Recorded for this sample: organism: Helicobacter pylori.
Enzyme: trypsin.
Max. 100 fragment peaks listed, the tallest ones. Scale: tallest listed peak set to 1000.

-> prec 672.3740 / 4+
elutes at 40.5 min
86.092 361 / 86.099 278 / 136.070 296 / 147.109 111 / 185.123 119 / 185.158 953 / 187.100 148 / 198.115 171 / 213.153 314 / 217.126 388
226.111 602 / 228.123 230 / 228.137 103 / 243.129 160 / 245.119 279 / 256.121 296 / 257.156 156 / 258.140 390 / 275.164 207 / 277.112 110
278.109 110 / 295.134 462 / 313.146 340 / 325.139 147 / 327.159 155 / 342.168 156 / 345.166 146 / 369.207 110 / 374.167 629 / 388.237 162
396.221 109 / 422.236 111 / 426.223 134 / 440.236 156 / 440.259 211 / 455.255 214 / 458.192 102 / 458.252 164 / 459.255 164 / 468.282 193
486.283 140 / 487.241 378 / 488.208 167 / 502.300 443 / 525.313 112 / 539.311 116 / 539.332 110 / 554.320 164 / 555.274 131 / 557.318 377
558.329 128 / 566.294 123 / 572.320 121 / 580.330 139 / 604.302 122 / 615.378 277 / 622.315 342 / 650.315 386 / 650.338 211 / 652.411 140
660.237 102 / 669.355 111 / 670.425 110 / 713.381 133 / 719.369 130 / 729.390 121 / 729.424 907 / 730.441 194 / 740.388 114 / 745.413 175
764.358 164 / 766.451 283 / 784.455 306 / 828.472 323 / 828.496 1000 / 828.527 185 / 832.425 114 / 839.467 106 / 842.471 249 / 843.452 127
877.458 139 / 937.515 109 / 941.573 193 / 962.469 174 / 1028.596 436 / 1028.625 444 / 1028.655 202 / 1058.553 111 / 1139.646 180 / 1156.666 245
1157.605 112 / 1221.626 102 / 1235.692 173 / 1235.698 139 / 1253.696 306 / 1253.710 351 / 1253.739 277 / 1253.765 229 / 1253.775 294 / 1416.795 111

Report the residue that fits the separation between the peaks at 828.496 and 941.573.
Taking the difference yields 113.077, in agreement with leucine or isoleucine (L/I), residue mass 113.084.

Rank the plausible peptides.
LVSSVALNPFELYPQSLVNLNIQK (confidence 0.99)

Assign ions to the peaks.
86.099 imm(L/I), 258.140 y2-NH3+, 369.207 b4-H2O+, 374.167 internal PFE, 396.221 internal ALNP, 468.282 b5-H2O+, 486.283 b5+, 502.300 y4+, 539.311 b6-H2O+, 615.378 y5+, 650.315 internal PFELY, 652.411 b7-H2O+, 670.425 b7+, 729.424 y6+, 766.451 b8-H2O+, 784.455 b8+, 828.496 y7+, 941.573 y8+, 1028.596 b10+, 1139.646 y10-NH3+, 1156.666 y10+, 1157.605 b11+, 1235.698 y11-H2O+, 1253.696 b12-NH3+, 1253.710 y11+, 1416.795 y12+

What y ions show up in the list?
y4, y5, y6, y7, y8, y10, y11 and y12.

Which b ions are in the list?
b5, b7, b8, b10 and b11.

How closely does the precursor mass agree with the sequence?
Referenced to the computed m/z of 672.3758, the error is -2.7 ppm.

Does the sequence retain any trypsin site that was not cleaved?
Missed cleavages: none.